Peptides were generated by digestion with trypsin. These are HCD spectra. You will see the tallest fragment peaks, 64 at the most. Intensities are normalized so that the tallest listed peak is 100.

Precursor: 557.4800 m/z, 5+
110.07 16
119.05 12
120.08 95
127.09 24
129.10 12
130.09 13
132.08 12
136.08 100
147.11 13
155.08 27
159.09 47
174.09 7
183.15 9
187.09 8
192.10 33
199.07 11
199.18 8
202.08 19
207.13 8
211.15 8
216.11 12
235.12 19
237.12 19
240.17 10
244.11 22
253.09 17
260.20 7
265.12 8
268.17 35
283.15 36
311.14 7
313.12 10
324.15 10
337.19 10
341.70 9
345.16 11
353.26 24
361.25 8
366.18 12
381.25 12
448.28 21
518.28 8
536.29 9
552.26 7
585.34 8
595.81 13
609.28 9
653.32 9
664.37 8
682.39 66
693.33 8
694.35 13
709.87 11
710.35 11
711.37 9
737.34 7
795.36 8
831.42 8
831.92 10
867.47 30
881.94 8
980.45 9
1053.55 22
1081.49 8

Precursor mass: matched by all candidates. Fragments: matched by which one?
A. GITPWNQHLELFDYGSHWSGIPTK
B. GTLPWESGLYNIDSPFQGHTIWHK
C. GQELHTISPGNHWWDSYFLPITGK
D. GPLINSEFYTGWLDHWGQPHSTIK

Pick D, GPLINSEFYTGWLDHWGQPHSTIK.

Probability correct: 99%
Fragment assignments: {"y1": 147.11, "y2": 260.20, "y3": 361.25, "y4": 448.28, "y5": 585.34, "y6": 682.39, "y6++": 341.70, "y8": 867.47, "y9": 1053.55, "y10++": 595.81, "y11++": 653.32, "y12++": 709.87, "y14++": 831.42, "y15++": 881.94, "b2": 155.08, "b3": 268.17, "b4": 381.25, "b7": 711.37, "y1-H2O": 129.10, "y1-NH3": 130.09, "y9-H2O++": 518.28, "b7-NH3": 694.35, "a2": 127.09, "a3": 240.17, "a4": 353.26, "int(NS-CO)": 174.09, "int(PL-CO)": 183.15, "int(NS)": 202.08, "int(PH-CO)": 207.13, "int(PL)": 211.15, "int(GW-CO)": 216.11, "int(PH)": 235.12, "int(YT-CO)": 237.12, "int(GW)": 244.11, "int(DH)": 253.09, "int(YT)": 265.12, "int(FY-CO)": 283.15, "int(FY)": 311.14, "int(HW)": 324.15, "int(TGW)": 345.16, "int(LDH)": 366.18, "int(PHSTI)": 536.29, "int(WLDH)": 552.26, "immonium H": 110.07, "immonium F": 120.08, "immonium Y": 136.08, "immonium W": 159.09, "y14++ isotope": 831.92}